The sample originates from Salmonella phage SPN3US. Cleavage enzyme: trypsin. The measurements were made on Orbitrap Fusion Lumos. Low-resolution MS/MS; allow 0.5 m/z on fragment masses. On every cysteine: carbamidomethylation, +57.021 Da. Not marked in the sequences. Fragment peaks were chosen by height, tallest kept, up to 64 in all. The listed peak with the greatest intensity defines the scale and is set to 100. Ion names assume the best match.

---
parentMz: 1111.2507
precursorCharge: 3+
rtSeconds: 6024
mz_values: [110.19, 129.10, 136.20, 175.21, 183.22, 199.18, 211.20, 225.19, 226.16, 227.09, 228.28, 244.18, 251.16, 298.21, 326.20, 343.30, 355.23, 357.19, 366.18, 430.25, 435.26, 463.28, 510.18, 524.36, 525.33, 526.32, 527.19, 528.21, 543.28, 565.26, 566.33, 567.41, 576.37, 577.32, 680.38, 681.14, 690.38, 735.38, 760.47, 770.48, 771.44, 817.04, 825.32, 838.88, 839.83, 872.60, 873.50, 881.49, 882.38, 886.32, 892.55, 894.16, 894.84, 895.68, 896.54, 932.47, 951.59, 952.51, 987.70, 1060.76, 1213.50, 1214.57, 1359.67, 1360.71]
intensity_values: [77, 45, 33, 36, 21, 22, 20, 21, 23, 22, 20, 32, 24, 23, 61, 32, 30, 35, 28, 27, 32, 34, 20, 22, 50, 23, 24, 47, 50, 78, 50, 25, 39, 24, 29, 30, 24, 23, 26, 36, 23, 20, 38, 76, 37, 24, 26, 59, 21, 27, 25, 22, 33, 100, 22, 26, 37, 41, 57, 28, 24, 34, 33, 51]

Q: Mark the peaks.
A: 175.21 is y(1), 226.16 is y(3)(2+), 565.26 is y(4), 680.38 is y(5), 892.55 is y(7), 1359.67 is y(11), 881.49 is y(23)(3+), 430.25 is b(4), 543.28 is b(5), 690.38 is b(6), 1213.50 is b(11), 838.88 is b(15)(2+), 894.84 is b(16)(2+), 951.59 is b(17)(2+), 110.19 is immonium H, 136.20 is immonium Y

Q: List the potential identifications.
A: DADKLFHSEAVPIDHLIAPEQLVIDNIYR
Probability: 99%
Runners-up: none in contention